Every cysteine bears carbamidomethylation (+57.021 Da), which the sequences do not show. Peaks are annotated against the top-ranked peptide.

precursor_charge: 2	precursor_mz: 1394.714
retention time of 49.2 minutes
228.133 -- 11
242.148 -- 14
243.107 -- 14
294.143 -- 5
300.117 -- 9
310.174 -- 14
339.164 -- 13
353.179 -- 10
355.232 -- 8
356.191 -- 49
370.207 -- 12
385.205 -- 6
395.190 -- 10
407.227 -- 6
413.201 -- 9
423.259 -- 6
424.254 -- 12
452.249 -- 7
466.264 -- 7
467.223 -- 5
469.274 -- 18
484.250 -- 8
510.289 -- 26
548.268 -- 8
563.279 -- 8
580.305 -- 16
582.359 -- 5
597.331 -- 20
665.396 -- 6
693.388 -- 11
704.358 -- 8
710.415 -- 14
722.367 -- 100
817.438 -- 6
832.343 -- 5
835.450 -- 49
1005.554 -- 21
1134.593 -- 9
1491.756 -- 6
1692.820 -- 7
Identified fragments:
310.17,y2 +YK
423.26,y3 +L
510.29,y4 +S
722.37,y6 +PD
835.45,y7 +L
1005.55,y9 +GI
1134.59,y10 +E
1692.82,y15
228.13,b2 +LN
356.19,b3 +Q
469.27,b4 +L
597.33,b5 +Q
710.42,b6 +I
704.36,y6-H2O
817.44,y7-H2O
339.16,b3-NH3
452.25,b4-NH3
580.31,b5-NH3
693.39,b6-NH3
242.15,internal QL
243.11,internal NQ
300.12,internal PDS
355.23,internal LQI
370.21,internal QLQ
413.20,internal LPDS
484.25,internal NQLQ
Assignment: LNQLQILCLSDNEIEGILPDSLYK
ID confidence: secure
Other contenders: -
Modified residues: only the fixed ones
Calculated monoisotopic mass: 2787.4364 Da
Bonds covered: 13 of 23
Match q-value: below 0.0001
Protein match: Leucine-rich repeat protein (Fjoh_1865, A5FIS4)
Position in protein: 110-133
Neutral mass: 2787.413 Da

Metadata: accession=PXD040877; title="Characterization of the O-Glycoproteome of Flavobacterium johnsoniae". The sample originates from Flavobacterium johnsoniae UW101. Conditions of this sample: strain: UW101; material: soluble fraction; extract: SDS-PAGE gel bands, trypsin digest. Peptides were generated by digestion with trypsin. The instrument in this experiment was Orbitrap Fusion Lumos.